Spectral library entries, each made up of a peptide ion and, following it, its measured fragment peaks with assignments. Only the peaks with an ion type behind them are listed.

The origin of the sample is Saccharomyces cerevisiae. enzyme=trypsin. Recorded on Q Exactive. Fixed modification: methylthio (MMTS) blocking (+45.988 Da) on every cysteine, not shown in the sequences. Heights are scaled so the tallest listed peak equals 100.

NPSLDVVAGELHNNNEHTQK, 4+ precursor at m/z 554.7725
195.076	40	b2-NH3
212.102	30	b2
258.107	27	internal AGE
275.171	25	y2
281.125	25	b3-H2O
316.149	26	internal SLD
376.216	38	y3
394.208	13	b4-H2O
413.204	48	internal PSLD
437.213	15	internal GELH
510.221	15	b5-NH3
512.269	29	internal PSLDV
527.244	74	b5
561.255	61	y9++
609.283	36	b6-NH3
617.797	30	y10++
626.309	53	b6
702.317	13	y12-NH3++
710.832	74	y12++
737.345	15	y13-H2O++
737.836	31	y13-NH3++
746.348	100	y13++
795.881	35	y14++
796.385	37	y14++ isotope
984.443	47	y8
1121.499	15	y9
Match confidence: firm

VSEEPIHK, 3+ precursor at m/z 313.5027
70.066	15	Imm-P
72.081	100	Imm-V
74.061	2	y1++
84.045	6	Imm-E-H2O
84.081	15	Imm-K-NH3
86.097	23	Imm-L/I
102.055	8	Imm-E
110.071	16	Imm-H
129.102	10	y1-H2O
130.086	6	y1-NH3
147.112	13	y1
159.112	5	a2
169.096	2	b2-H2O
247.656	2	y4++
266.161	9	y2-H2O
284.171	16	y2
303.173	2	y5-H2O++
348.204	4	internal PIH
367.694	2	y6-H2O++
397.255	2	y3
476.294	2	y4-H2O
477.246	4	internal EPIH
494.308	19	y4
605.337	14	y5-H2O
623.345	8	y5
Match confidence: firm

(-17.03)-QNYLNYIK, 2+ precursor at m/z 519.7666
84.045	8	a1
84.081	19	Imm-K-NH3
86.097	100	Imm-L/I
129.102	18	y1-H2O
130.086	10	y1-NH3
136.075	38	Imm-Y
147.112	18	y1
260.196	7	y2
361.150	2	a3
389.144	5	b3
391.195	5	internal NYL
537.303	12	y4
650.381	6	y5
Match confidence: firm